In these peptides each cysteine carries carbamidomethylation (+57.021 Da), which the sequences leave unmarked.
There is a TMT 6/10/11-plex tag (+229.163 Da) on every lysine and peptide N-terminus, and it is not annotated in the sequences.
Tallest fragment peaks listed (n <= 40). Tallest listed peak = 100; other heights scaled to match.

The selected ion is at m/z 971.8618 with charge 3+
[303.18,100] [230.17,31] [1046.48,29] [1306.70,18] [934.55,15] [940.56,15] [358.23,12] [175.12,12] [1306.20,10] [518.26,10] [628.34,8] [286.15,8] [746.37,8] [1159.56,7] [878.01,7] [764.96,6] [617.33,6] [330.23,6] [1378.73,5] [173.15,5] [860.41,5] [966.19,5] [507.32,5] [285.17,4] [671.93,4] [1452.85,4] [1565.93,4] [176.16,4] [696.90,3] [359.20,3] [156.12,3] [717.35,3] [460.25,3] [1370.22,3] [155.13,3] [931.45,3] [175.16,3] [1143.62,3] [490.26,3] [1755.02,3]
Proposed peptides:
- QCVENADLPEGEKKPIDQR (secure)
Modified residues: only the fixed ones | Formula: C116[13C]12H212N31[15N]3O40S | Calculated mass: 2912.5634 Da | Precursor mass error: +0.0 ppm | Share of listed intensity explained: 82% | Bonds covered: 13 of 18 | Protein's organism: Mus musculus | Observed mass: 2912.564 Da | Residues the ladder does not order: P9-E10, G11-E12, P15-D17
Identified fragments: 303.18 (y2), 230.17 (tag ion), 1046.48 (b7), 1306.70 (b17²⁺ isotope), 934.55 (y12²⁺), 358.23 (b1), 175.12 (y1), 1306.20 (b17²⁺), 518.26 (b2), 628.34 (y5), 286.15 (y2-NH3), 746.37 (b4), 1159.56 (b8), 878.01 (y11²⁺), 764.96 (y9²⁺), 617.33 (b3), 330.23 (a1), 860.41 (b5), 285.17 (y2-H2O), 671.93 (y7²⁺), 1370.22 (b18²⁺), 931.45 (b6), 1143.62 (b14²⁺), 490.26 (a2), 1755.02 (y11)

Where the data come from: Species sampled: Mus musculus. Sample details: material: primary lung fibroblasts; tmt channels: control, hypoosmotic, hyperosmotic, low temperature, high temperature (duplicates) mixed in one run. Proteolytic enzyme: trypsin. MS/MS on Q Exactive, fragmentation by HCD.